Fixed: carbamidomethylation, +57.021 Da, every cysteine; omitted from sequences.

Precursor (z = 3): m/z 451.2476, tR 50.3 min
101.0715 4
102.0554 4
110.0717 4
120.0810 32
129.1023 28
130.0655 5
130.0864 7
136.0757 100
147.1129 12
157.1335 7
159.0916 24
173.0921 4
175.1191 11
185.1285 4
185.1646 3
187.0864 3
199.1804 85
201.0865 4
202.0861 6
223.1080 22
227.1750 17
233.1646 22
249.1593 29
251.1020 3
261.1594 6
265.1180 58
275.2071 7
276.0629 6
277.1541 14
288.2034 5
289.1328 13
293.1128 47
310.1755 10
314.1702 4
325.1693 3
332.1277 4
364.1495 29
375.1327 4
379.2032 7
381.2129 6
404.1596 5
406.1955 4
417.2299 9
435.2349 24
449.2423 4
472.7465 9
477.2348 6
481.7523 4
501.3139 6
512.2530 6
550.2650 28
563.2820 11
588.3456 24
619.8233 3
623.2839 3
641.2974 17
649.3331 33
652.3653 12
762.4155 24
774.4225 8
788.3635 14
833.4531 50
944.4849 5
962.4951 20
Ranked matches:
1. LLYEALVDCKK 0.99
Chemical formula: C61H102N14O18S
Calculated monoisotopic mass: 1350.7217 Da
Error: -0.6 ppm
Intensity explained: 73%
Cleavages seen: 10 of 10
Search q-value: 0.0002
Species: Mus musculus
Assignments:
y1	147.1129
y2	275.2071
y3	435.2349
y4	550.2650
y5	649.3331
y5++	325.1693
y6	762.4155
y7	833.4531
y7++	417.2299
y8	962.4951
y8++	481.7523
y9++	563.2820
y10++	619.8233
b2	227.1750
y1-H2O	129.1023
y1-NH3	130.0864
y8-H2O	944.4849
y8-H2O++	472.7465
a2	199.1804
int(AL-CO)	157.1335
int(EA-CO)	173.0921
int(AL)	185.1285
int(EA)	201.0865
int(LY-CO)	249.1593
int(YE-CO)	265.1180
int(DC)	276.0629
int(LY)	277.1541
int(CK)	289.1328
int(YE)	293.1128
int(EAL)	314.1702
int(YEA)	364.1495
int(VDC)	375.1327
int(DCK)	404.1596
int(LYE)	406.1955
int(LYEA)	477.2348
Imm-E	102.0554
Imm-Y	136.0757

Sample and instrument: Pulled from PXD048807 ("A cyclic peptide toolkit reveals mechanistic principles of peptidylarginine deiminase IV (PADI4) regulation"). The sample was sourced from Mus musculus. The sample: strain: E14 mouse embryonic stem cells; material: cell lysate; genotype: stable expression of human PADI4; extract: cyclic peptide pull-down. Digestion of the proteins employed trypsin. Spectra from Q Exactive, fragmentation method HCD.